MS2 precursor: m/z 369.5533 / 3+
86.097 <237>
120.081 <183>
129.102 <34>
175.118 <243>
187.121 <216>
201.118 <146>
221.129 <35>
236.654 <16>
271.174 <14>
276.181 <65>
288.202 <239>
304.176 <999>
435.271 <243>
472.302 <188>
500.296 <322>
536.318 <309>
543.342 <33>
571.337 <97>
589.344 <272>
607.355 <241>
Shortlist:
1. RFPVATFIR (99%)
Elemental formula: C53H83N15O11
Bonds covered: 7 of 8
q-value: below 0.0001
Protein: Phenylalanine-4-hydroxylase (phhA, Q88EH3)
Position in protein: 98-106
Neutral mass: 1105.638 Da
Stretches of unproven order: R1-F2
Peaks accounted for: 86.097 is imm. L/I; 120.081 is imm. F; 175.118 is y1; 201.118 is b3(2+); 271.174 is y2-NH3; 276.181 is a2; 288.202 is y2; 304.176 is b2; 435.271 is y3; 472.302 is a4; 500.296 is b4; 536.318 is y4; 543.342 is a5; 571.337 is b5; 589.344 is y5-H2O; 607.355 is y5

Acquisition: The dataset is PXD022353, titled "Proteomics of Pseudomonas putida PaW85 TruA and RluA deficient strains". Species sampled: Pseudomonas putida KT2440. Recorded for this sample: strain: PaW85 (KT2440 isogenic); material: whole cells; genotype: rluA deletion; medium: M9 glucose + casamino acids; time: mid-log phase. The proteins were cleaved with trypsin. Mass spectrometer: LTQ Orbitrap XL.